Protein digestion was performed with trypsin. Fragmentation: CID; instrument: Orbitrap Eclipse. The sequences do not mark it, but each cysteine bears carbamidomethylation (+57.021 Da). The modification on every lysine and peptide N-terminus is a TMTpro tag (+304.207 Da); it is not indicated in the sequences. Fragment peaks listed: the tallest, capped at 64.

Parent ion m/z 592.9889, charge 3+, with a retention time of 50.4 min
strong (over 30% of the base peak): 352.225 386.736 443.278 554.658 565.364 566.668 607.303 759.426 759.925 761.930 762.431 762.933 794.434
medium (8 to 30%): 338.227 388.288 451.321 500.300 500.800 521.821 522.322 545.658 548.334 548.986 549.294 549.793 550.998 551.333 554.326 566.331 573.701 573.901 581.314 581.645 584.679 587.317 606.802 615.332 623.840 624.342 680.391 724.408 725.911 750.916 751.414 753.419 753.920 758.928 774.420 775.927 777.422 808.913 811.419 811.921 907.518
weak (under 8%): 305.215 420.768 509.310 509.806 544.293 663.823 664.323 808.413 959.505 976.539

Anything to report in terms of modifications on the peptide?
Yes. Mods: phosphorylation on S4.

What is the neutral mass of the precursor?
Multiplying (m/z − 1.00728) by 3 gives a neutral mass of 1775.945 Da.

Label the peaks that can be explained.
305.215 cleaved tag; 352.225 b3++; 386.736 b4-H3PO4++; 443.278 b5-H3PO4++; 451.321 y1+; 500.300 b6-H3PO4++; 548.334 y2-NH3+; 565.364 y2+; 587.317 precursor-NH3+++; 606.802 b7++; 607.303 b7++ isotope; 663.823 b8++; 664.323 b8++ isotope; 680.391 y3+; 794.434 y4+; 907.518 y5+; 976.539 y6-H3PO4+

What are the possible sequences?
RIES[Phospho]INDNK, probability 99%

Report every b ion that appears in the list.
b3, b7 and b8.

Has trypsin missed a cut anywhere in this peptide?
The peptide has 1, after R1.

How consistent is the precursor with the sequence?
theoretical_mz=592.9882; error=+1.2 ppm.

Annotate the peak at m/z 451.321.
For m/z 451.321, the assignment is y1+: the last residue (K), charge 1+.